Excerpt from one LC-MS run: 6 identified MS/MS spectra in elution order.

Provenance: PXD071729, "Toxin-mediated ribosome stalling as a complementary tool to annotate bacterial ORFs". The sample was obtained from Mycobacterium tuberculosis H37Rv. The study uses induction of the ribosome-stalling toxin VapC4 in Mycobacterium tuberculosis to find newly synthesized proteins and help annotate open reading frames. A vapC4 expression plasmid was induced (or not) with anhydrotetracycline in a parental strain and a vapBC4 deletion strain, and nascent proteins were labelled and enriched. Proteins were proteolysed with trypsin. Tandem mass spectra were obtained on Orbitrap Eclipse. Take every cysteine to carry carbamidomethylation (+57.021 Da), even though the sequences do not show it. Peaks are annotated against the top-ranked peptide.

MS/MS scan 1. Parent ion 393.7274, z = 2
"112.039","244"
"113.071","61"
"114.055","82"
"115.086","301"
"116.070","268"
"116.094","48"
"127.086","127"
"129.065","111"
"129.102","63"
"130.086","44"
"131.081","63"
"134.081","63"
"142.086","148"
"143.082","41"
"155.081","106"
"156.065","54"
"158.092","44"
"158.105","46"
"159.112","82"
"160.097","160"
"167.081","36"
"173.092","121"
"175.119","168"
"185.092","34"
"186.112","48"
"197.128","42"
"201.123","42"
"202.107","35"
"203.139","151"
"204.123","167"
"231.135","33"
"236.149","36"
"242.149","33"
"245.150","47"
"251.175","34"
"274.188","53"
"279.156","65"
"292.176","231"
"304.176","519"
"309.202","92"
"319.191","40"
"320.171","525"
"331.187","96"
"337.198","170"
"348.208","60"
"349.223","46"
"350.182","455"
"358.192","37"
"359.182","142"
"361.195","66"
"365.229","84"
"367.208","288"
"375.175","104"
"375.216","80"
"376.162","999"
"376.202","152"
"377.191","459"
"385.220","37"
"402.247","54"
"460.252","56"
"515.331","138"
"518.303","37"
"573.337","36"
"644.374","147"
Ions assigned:
ion	m/z
y1+	175.12
y2+	274.19
y3+	402.25
y4+	515.33
y5+	644.37
b2+	143.08
y1-NH3+	158.09
a2+	115.09
Possible peptides: {"AAELQVR": 0.90}
Calculated mass: 785.4396 Da | Mass error: +0.9 ppm

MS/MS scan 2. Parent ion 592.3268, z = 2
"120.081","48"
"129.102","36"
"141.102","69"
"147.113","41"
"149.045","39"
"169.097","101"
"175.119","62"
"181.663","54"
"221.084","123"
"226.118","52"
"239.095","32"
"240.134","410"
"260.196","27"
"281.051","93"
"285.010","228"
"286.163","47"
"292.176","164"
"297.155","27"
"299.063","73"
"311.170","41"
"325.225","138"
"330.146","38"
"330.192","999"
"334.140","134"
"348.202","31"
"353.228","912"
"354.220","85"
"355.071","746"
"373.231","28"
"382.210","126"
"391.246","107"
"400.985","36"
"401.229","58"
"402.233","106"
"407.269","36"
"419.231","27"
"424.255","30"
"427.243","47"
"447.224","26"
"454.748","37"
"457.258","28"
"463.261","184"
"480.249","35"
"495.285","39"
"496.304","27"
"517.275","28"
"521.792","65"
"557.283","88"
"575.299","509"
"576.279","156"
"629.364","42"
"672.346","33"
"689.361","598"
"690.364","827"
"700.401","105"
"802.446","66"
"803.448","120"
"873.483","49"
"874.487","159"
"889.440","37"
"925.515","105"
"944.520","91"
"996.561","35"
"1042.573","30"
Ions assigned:
ion	m/z
y1+	175.12
y7+	689.36
y8+	802.45
y9+	873.48
y10+	944.52
b3+	240.13
b4+	311.17
b5+	382.21
Possible peptides: {"AAPAAIPSGTTAR": 0.90}
Calculated mass: 1182.6357 Da | Mass error: +2.8 ppm

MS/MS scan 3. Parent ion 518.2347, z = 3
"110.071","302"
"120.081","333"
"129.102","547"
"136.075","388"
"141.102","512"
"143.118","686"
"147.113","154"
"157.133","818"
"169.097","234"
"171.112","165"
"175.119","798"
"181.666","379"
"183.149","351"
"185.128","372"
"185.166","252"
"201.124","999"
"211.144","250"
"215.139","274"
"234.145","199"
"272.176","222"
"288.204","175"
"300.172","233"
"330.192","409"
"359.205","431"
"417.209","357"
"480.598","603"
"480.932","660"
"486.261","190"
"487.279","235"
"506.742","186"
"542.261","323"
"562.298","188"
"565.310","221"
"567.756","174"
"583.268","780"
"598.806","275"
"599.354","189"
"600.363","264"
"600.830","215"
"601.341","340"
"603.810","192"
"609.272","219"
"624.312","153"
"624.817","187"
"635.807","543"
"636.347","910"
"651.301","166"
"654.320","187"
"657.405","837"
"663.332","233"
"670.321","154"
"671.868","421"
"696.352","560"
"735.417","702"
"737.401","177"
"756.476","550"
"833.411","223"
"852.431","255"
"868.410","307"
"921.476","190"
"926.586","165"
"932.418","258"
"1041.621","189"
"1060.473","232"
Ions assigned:
ion	m/z
y1+	175.12
y4+	583.27
y5+	696.35
y6+	833.41
y6++	417.21
y9++	567.76
b2+	171.11
a2+	143.12
immonium H	110.07
immonium F	120.08
Possible peptides: {"GLTM[Oxidation]DDAHIFCTR": 0.99}
Calculated mass: 1551.6810 Da | Mass error: +0.8 ppm

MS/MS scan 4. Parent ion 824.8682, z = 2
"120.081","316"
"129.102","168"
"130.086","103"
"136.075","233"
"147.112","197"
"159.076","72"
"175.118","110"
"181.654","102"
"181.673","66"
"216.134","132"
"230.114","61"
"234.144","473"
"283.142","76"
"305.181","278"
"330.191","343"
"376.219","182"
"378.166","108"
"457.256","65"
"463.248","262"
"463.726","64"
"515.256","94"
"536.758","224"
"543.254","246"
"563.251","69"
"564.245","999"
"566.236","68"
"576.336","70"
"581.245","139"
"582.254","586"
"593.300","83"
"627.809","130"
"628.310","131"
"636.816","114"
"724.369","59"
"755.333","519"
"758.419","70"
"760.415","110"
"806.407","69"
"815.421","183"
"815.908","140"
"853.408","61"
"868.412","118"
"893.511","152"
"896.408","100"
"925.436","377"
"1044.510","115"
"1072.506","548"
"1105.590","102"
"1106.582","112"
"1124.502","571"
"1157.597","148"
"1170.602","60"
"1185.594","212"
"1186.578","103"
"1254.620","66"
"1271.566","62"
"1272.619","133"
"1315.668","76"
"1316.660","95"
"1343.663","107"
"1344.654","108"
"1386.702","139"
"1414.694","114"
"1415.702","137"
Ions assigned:
ion	m/z
y1+	175.12
y8+	896.41
y10+	1124.50
y11+	1271.57
b3+	378.17
immonium F	120.08
immonium Y	136.08
Possible peptides: {"VDYFPMSEYLGDGR": 0.90}
Calculated mass: 1647.7239 Da | Mass error: -1.2 ppm
Likely co-fragmented peptide: AERGEPDLGFISAASK, 2+, precursor 824.42. Ions: y1+ 147.11, y2+ 234.14, y3+ 305.18, y4+ 376.22, y5+ 463.25, b5+ 543.25, y6+ 576.34, b7+ 755.33, b8+ 868.41, y9+ 893.51, b9+ 925.44, b10+ 1072.51, y11+ 1105.59, b11+ 1185.59, b12+ 1272.62, b13+ 1343.66, b14+ 1414.69

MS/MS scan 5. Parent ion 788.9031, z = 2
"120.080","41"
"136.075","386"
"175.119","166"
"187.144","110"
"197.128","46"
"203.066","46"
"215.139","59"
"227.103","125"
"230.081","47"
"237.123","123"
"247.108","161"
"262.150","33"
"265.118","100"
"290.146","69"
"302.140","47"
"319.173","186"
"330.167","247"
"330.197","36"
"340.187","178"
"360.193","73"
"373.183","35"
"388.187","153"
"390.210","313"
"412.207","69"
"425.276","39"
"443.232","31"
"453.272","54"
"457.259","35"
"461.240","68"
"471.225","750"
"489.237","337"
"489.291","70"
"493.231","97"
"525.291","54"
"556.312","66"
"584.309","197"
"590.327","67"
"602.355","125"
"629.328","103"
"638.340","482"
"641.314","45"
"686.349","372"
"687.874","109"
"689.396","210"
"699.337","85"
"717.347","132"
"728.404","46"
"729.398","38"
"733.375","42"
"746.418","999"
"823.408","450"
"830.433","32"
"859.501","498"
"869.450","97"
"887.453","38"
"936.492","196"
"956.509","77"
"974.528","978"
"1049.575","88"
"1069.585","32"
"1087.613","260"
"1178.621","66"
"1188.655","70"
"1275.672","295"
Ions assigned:
ion	m/z
y1+	175.12
y2+	290.15
y5+	629.33
y6+	686.35
y7+	823.41
y7++	412.21
y8+	936.49
y9+	1049.58
y9++	525.29
y10+	1178.62
y11+	1275.67
y11++	638.34
y12++	687.87
b2+	203.07
b6+	641.31
internal-PEL	340.19
internal-PELI	453.27
internal-PELIH	590.33
Possible peptides: {"SDVPELIHGPLEDR": 0.99}
Calculated mass: 1575.7893 Da | Mass error: +1.5 ppm

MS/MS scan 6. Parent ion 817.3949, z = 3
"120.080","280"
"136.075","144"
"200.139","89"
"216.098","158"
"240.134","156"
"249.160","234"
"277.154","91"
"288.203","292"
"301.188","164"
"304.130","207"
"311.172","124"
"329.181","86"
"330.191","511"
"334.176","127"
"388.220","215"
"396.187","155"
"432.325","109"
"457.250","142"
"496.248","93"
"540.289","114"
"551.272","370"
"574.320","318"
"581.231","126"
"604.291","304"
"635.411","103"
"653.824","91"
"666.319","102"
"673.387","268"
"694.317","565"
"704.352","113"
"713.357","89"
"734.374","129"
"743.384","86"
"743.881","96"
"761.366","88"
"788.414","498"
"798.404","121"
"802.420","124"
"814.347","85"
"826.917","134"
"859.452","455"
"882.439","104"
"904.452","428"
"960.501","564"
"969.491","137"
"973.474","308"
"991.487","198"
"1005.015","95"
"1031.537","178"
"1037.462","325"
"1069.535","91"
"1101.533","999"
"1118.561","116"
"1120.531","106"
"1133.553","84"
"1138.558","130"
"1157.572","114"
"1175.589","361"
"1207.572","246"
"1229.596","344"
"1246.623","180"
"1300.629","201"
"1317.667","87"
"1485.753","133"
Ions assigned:
ion	m/z
y2+	288.20
y4+	540.29
y6+	802.42
y9+	1101.53
y9++	551.27
y11+	1229.60
y12+	1300.63
b2+	277.15
b3+	334.18
b10+	1037.46
a2+	249.16
immonium Y	136.08
Possible peptides: {"YLGVM[Oxidation]ADAAEIAGAPSDYVHDLR": 0.90}
Calculated mass: 2449.1584 Da | Mass error: +1.8 ppm
Likely co-fragmented peptide: AAEHGDLPLSFSVTNIQPAAAGSATADVSVSGPK, 4+, precursor 817.17. Ions: y3+ 301.19, y4+ 388.22, y6+ 574.32, b6+ 581.23, y7+ 673.39, b7+ 694.32, y8+ 788.41, y9+ 859.45, b9+ 904.45, y10+ 960.50, b10+ 991.49, y11+ 1031.54, b11+ 1138.56, y13+ 1175.59, y14+ 1246.62, y15+ 1317.67, y17+ 1485.75